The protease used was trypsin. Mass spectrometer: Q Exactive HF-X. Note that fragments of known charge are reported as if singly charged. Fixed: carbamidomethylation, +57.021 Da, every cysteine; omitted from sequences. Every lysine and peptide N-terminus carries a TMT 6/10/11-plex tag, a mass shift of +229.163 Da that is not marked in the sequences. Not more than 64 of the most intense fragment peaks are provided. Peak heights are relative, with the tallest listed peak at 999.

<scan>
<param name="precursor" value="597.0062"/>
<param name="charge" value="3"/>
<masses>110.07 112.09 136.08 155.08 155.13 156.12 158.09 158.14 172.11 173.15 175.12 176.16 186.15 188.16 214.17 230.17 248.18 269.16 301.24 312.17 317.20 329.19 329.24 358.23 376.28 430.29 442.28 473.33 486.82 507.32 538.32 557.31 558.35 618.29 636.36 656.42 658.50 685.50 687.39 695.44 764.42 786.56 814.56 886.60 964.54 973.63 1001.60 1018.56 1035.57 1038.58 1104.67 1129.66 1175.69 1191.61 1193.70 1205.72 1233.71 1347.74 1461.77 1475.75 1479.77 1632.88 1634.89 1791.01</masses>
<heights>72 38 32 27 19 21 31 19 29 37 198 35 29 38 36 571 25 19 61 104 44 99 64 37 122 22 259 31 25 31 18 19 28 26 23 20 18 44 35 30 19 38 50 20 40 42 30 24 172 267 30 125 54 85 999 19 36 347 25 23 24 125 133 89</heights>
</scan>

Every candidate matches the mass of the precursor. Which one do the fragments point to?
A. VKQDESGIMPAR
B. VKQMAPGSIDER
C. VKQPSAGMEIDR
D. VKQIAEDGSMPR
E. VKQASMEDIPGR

E fits best.

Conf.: secure
Identified fragments: [(112.09, "Imm-R-NH3"), (158.09, "y1-NH3"), (175.12, "y1"), (230.17, "cleaved tag"), (301.24, "a1"), (312.17, "y3-NH3"), (329.19, "y3"), (329.24, "b1"), (442.28, "y4"), (486.82, "b5++"), (557.31, "y5"), (658.50, "a2"), (786.56, "a3"), (814.56, "b3"), (1347.74, "b8")]